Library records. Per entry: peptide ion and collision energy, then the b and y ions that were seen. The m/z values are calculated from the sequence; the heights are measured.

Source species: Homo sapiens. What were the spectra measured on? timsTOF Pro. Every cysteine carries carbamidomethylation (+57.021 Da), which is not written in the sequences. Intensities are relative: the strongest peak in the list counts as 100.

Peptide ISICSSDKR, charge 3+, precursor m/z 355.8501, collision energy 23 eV
303.214 | 43 (y2)
376.671 | 37 (y6++)
476.729 | 41 (y8++)
505.273 | 24 (y4)
592.305 | 33 (y5)
752.336 | 100 (y6)

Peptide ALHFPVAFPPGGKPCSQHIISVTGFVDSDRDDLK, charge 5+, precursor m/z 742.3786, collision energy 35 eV
322.187 | 100 (b3)
442.245 | 56 (b8++)
469.256 | 43 (b4)
531.757 | 48 (y9++)
566.309 | 41 (b5)
646.352 | 27 (y5)
665.377 | 27 (b6)
733.860 | 78 (y13++)
736.414 | 77 (b7)
761.379 | 50 (y6)
777.376 | 65 (y14++)
833.918 | 55 (y15++)
848.411 | 36 (y7)
883.482 | 17 (b8)
890.460 | 13 (y16++)
963.438 | 59 (y8)
1062.506 | 27 (y9)
1195.076 | 62 (y21++)
1266.596 | 28 (y11)

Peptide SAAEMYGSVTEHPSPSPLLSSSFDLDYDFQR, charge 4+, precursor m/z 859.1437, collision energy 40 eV
230.114 | 44 (b3)
303.178 | 52 (y2)
359.156 | 43 (b4)
450.246 | 100 (y3)
490.197 | 58 (b5)
565.273 | 48 (y4)
609.775 | 42 (y9++)
653.260 | 69 (b6)
710.281 | 66 (b7)
728.336 | 87 (y5)
772.838 | 39 (b15++)
797.313 | 49 (b8)
816.354 | 47 (b16++)
843.363 | 90 (y6)
864.880 | 43 (b17++)
896.382 | 38 (b9)
921.422 | 66 (b18++)
956.447 | 35 (y7)
977.964 | 31 (b19++)
997.430 | 41 (b10)
1071.474 | 28 (y8)
1218.543 | 28 (y9)
1263.531 | 32 (b12)
1305.575 | 38 (y10)
1392.607 | 45 (y11)

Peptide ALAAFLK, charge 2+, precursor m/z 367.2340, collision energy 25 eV
256.166 | 94 (b3)
260.197 | 100 (y2)
327.203 | 64 (b4)
407.265 | 63 (y3)
478.302 | 41 (y4)
549.340 | 76 (y5)
662.424 | 21 (y6)

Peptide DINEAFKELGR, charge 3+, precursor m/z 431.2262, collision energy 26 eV
301.685 | 46 (y5++)
345.224 | 20 (y3)
375.219 | 40 (y6++)
474.267 | 25 (y4)
475.259 | 28 (y8++)
532.280 | 100 (y9++)
602.362 | 57 (y5)
749.430 | 36 (y6)
820.468 | 20 (y7)
949.510 | 17 (y8)